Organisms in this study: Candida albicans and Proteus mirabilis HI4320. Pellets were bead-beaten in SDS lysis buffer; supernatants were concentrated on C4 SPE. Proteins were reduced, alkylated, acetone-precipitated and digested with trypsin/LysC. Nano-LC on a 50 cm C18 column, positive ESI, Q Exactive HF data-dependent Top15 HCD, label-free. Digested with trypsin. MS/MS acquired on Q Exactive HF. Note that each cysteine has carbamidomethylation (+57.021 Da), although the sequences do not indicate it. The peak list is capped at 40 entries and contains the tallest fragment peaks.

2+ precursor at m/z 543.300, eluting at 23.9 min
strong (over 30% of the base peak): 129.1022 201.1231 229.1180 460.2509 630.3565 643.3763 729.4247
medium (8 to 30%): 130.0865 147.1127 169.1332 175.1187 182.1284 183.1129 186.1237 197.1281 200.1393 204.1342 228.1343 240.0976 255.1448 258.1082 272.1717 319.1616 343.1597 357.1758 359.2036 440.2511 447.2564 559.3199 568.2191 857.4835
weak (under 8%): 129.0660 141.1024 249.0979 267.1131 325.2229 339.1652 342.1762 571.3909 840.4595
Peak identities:
y1 175.12
y2 272.17
y3 359.20
y4 460.25
y5 559.32
y6 630.36
y7 729.42
y8 857.48
b2 229.12
b3 357.18
y2-NH3 255.14
y3-NH3 342.18
y8-NH3 840.46
b3-H2O 339.17
a2 201.12
int QV-CO 200.14
int QV 228.13
int EQ-H2O 240.10
int EQ 258.11
Matches:
- VEQVAVTSPR - 0.99
Calculated monoisotopic mass: 1084.5877 Da
Intensity explained: 62%
Bond coverage: 8 of 9
Source protein: Methyl-accepting chemotaxis protein (PMI2808, B4EYX2)
Position in protein: 518-527